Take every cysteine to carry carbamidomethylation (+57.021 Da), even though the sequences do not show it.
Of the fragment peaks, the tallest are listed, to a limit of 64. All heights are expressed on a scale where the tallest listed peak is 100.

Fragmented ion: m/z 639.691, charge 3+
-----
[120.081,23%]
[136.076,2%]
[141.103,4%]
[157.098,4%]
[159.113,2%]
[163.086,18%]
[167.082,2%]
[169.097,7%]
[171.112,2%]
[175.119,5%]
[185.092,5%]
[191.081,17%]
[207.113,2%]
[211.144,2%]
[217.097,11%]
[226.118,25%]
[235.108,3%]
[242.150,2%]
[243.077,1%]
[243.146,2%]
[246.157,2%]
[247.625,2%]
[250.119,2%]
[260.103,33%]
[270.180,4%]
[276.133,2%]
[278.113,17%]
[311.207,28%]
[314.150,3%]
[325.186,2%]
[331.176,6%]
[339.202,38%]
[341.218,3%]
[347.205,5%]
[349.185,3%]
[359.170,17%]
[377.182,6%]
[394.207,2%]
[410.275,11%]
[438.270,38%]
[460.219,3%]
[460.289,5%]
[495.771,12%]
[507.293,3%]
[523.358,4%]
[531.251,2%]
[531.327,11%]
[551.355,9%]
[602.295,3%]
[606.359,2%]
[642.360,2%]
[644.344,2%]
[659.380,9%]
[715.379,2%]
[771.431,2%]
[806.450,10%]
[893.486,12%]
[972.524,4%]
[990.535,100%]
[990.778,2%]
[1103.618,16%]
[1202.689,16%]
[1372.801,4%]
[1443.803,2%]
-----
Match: (+43.01)-FSVPAGIVIPSFQALTAR
ID confidence: probable
Calculated mass: 1916.0520 Da; Matched intensity: 87%; From protein: Apolipoprotein B-100 (APOB, P04114); Location: 3869-3886; Protein's organism: Homo sapiens; Order not fixed by the main ion series: P4-A5
Fragment matches: 175.119 (y1) | 246.157 (y2) | 347.205 (y3) | 460.289 (y4) | 531.327 (y5) | 659.380 (y6) | 806.450 (y7) | 893.486 (y8) | 990.535 (y9) | 495.771 (y9++) | 1103.618 (y10) | 1202.689 (y11) | 1372.801 (y13) | 191.081 (b1) | 278.113 (b2) | 377.182 (b3) | 602.295 (b6) | 715.379 (b7) | 642.360 (y6-NH3) | 972.524 (y9-H2O) | 260.103 (b2-H2O) | 359.170 (b3-H2O) | 163.086 (a1) | 250.119 (a2) | 349.185 (a3) | 141.103 (internal PA-CO) | 157.098 (internal PS-CO) | 167.082 (internal PS-H2O) | 169.097 (internal PA) | 171.112 (internal GI) | 185.092 (internal PS) | 207.113 (internal SF-CO) | 211.144 (internal IP) | 217.097 (internal SF-H2O) | 226.118 (internal PAG) | 235.108 (internal SF) | 242.150 (internal AGI) | 270.180 (internal GIV) | 276.133 (internal FQ) | 325.186 (internal VPAG) | 339.202 (internal PAGI) | 341.218 (internal AGIV) | 438.270 (internal PAGIV) | 460.219 (internal PSFQ) | 551.355 (internal PAGIVI) | 644.344 (internal PSFQAL) | 120.081 (imm F)

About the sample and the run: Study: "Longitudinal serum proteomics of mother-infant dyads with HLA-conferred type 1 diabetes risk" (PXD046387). Organism(s): Homo sapiens. Recorded for this sample: material: serum; clinical group: HLA-conferred type 1 diabetes risk; time: time of delivery. The protein sample was treated with trypsin for digestion. The measurements used Q Exactive HF as the mass spectrometer and HCD for fragmentation.